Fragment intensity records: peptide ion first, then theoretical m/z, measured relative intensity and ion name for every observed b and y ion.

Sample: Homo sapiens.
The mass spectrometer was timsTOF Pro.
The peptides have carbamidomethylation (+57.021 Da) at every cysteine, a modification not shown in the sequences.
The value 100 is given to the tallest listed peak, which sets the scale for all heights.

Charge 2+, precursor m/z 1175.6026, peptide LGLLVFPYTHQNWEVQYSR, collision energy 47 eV
- 1346.624,48 [y10]
- 967.463,85 [y7]
- 781.384,60 [y6]
- 652.341,100 [y5]
- 643.418,71 [b6]
- 553.273,15 [y4]
- 496.349,53 [b5]
- 397.281,100 [b4]
- 284.197,52 [b3]

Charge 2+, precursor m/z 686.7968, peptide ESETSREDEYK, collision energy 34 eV
- 1226.481,55 [b10]
- 1156.512,77 [y9]
- 1063.417,57 [b9]
- 1027.469,58 [y8]
- 934.375,100 [b8]
- 926.421,36 [y7]
- 819.348,31 [b7]
- 690.305,78 [b6]
- 683.288,48 [y5]
- 554.246,99 [y4]
- 439.219,67 [y3]
- 346.124,62 [b3]
- 310.176,100 [y2]

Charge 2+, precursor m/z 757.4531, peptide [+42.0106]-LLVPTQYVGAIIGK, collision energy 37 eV
- 1245.720,10 [y12]
- 1146.652,49 [y11]
- 1049.599,10 [y10]
- 948.551,36 [y9]
- 820.493,50 [y8]
- 657.429,82 [y7]
- 558.361,52 [y6]
- 501.340,60 [y5]
- 368.254,48 [b3]
- 317.218,34 [y3]
- 269.186,100 [b2]

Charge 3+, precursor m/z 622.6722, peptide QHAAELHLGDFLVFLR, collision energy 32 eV
- 966.541,63 [y8]
- 909.519,81 [y7]
- 800.946,63 [y14++]
- 794.492,100 [y6]
- 647.424,32 [y5]
- 540.316,49 [y9++]
- 537.242,59 [b5]
- 534.340,38 [y4]
- 337.162,54 [b3]

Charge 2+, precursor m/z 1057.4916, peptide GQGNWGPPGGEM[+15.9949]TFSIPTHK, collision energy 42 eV
- 1077.540,16 [y9]
- 794.358,50 [b8]
- 697.305,22 [b7]
- 595.356,13 [y5]
- 543.231,49 [b5]
- 482.272,100 [y4]
- 385.219,96 [y3]

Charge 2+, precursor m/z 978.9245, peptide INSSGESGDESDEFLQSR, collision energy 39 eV
- 1369.587,41 [y12]
- 1178.444,37 [b12]
- 779.405,25 [y6]
- 675.294,23 [b7]
- 650.362,100 [y5]
- 503.294,53 [y4]

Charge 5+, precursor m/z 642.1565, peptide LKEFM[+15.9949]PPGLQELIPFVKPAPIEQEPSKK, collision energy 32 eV
- 1223.663,48 [y11]
- 1157.602,21 [b10]
- 1126.610,26 [y10]
- 1089.612,40 [y19++]
- 1055.573,47 [y9]
- 1029.544,46 [b9]
- 916.460,57 [b8]
- 904.519,12 [y16++]
- 847.977,100 [y15++]
- 845.436,46 [y7]
- 762.385,61 [b6]
- 725.917,65 [y13++]
- 716.394,22 [y6]
- 700.368,43 [b12++]
- 676.383,39 [y12++]
- 665.333,52 [b5]
- 643.826,54 [b11++]
- 612.335,46 [y11++]
- 588.335,83 [y5]
- 563.809,94 [y10++]
- 528.290,24 [y9++]
- 518.297,58 [b4]
- 515.276,69 [b9++]
- 459.293,57 [y4]
- 430.223,76 [b7++]
- 371.229,54 [b3]
- 362.240,11 [y3]
- 333.170,51 [b5++]

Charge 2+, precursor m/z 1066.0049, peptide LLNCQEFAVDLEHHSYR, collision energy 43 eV
- 1226.591,52 [y10]
- 1190.551,64 [b10]
- 1075.524,83 [b9]
- 1056.486,35 [y8]
- 941.459,100 [y7]
- 828.375,60 [y6]
- 758.350,15 [b6]
- 699.332,15 [y5]
- 562.273,45 [y4]
- 501.249,63 [b4]
- 425.214,93 [y3]

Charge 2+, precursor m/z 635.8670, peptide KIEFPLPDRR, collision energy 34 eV
- 1029.548,51 [y8]
- 940.514,18 [b8]
- 900.505,72 [y7]
- 753.437,22 [y6]
- 543.300,37 [y4]
- 518.297,33 [b4]
- 331.220,100 [y2]

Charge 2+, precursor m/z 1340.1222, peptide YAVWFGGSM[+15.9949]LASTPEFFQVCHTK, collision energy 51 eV
- 1292.609,68 [y10]
- 1286.587,51 [b12]
- 1128.518,37 [b10]
- 1066.514,78 [y8]
- 1015.434,33 [b9]
- 919.445,75 [y7]
- 868.399,73 [b8]
- 781.367,94 [b7]
- 772.377,67 [y6]
- 724.345,58 [b6]
- 667.324,72 [b5]
- 644.318,58 [y5]
- 545.250,59 [y4]
- 520.255,78 [b4]
- 385.219,70 [y3]
- 334.176,61 [b3]
- 235.108,100 [b2]

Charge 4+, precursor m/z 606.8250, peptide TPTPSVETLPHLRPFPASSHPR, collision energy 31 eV
- 1063.069,11 [y19++]
- 1014.542,51 [y18++]
- 995.506,31 [y9]
- 971.026,23 [y17++]
- 965.015,14 [b18++]
- 926.483,20 [b9]
- 921.499,13 [b17++]
- 921.492,46 [y16++]
- 856.971,50 [y15++]
- 837.454,47 [b15++]
- 813.399,19 [b8]
- 806.447,42 [y14++]
- 751.385,25 [y7]
- 749.905,100 [y13++]
- 715.394,31 [b13++]
- 712.351,17 [b7]
- 701.379,51 [y12++]
- 654.332,20 [y6]
- 632.849,27 [y11++]
- 583.309,10 [b6]
- 583.295,28 [y5]
- 576.307,44 [y10++]
- 498.257,13 [y9++]
- 496.263,40 [y4]
- 484.240,23 [b5]
- 409.231,27 [y3]
- 397.208,41 [b4]
- 376.196,29 [y7++]
- 327.670,32 [y6++]
- 300.155,36 [b3]
- 272.172,57 [y2]
- 205.119,59 [y3++]
- 199.108,15 [b2]

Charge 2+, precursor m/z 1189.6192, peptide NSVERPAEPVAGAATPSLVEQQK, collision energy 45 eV
- 1495.812,14 [y15]
- 1079.548,39 [b10]
- 1029.557,61 [y9]
- 928.510,37 [y8]
- 883.427,56 [b8]
- 754.384,63 [b7]
- 744.425,100 [y6]
- 631.341,71 [y5]
- 586.294,77 [b5]
- 532.273,75 [y4]
- 403.230,54 [y3]